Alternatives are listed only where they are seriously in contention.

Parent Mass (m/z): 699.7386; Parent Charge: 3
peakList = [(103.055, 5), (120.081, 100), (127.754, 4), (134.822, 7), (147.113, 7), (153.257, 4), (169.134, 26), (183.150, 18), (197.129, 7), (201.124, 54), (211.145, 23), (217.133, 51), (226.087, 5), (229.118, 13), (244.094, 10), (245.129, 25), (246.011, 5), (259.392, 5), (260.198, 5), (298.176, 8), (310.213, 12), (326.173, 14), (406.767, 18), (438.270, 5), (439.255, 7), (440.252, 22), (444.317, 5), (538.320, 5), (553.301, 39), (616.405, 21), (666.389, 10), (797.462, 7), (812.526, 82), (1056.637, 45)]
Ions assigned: 147.113 = y1, 260.198 = y2, 444.317 = y4, 616.405 = y6, 812.526 = y8, 406.767 = y8++, 1056.637 = y10, 229.118 = b2, 326.173 = b3, 439.255 = b4, 538.320 = b5, 666.389 = b6, 201.124 = a2, 298.176 = a3, 169.134 = PV-CO internal, 183.150 = LP-CO internal, 197.129 = PV internal, 211.145 = LP internal, 217.133 = FP-CO internal, 244.094 = QD internal, 245.129 = FP internal, 310.213 = PIV internal, 438.270 = PIVQ internal, 440.252 = PVTAA internal, 553.301 = PIVQD internal, 120.081 = imm(F)
Potential peptides:
* DLPIVQDLFPFPVTAAILK [99%]
PTMs: none
Formula: C102H161N21O26
Monoisotopic mass: 2096.1922 Da
Intensity explained: 94%
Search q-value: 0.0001
Organism: Bacillus subtilis
Observed mass: 2096.194 Da
Residues whose order the peaks leave open: D1-L2, D7-F9, P10-F11, P12-V13, T14-A15, A16-I17

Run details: The sample was obtained from Bacillus subtilis subsp. subtilis str. 168. The sample: strain: 168. Protease used: trypsin. The mass spectrometer used for acquisition was Q Exactive.